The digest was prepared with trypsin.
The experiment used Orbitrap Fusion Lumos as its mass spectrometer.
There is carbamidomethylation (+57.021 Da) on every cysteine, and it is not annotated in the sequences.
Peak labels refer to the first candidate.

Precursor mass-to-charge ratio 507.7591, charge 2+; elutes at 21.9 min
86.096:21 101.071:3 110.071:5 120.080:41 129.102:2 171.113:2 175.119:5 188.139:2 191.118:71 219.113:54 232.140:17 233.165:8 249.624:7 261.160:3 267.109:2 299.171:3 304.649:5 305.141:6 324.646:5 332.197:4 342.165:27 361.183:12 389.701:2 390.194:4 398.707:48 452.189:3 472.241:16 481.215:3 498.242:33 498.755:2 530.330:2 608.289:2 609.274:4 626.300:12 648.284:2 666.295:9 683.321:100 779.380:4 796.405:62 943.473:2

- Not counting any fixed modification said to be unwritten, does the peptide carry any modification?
  No, there is none to report.

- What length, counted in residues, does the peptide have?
  The peptide has 9 residues.

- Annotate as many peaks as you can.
    86.096 imm L/I
  101.071 imm Q
  110.071 imm H
  120.080 imm F
  171.113 LG internal
  175.119 y1
  191.118 a2
  219.113 b2
  232.140 y2
  233.165 FL-28 internal
  249.624 y4(2+)
  261.160 FL internal
  267.109 HE internal
  299.171 LGQ internal
  304.649 y5-18(2+)
  305.141 y5-17(2+)
  332.197 b3
  342.165 y6(2+)
  361.183 y3
  389.701 y7-18(2+)
  390.194 y7-17(2+)
  398.707 y7(2+)
  452.189 GQHE internal
  472.241 y8(2+)
  481.215 y4-17
  498.242 y4
  498.755 p-18(2+)
  608.289 y5-18
  609.274 y5-17
  626.300 y5
  666.295 y6-17
  683.321 y6
  779.380 y7-17
  796.405 y7
  943.473 y8

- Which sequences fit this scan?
  AFLGQHEGR
Confidence: 99%
Not ruled out: n/a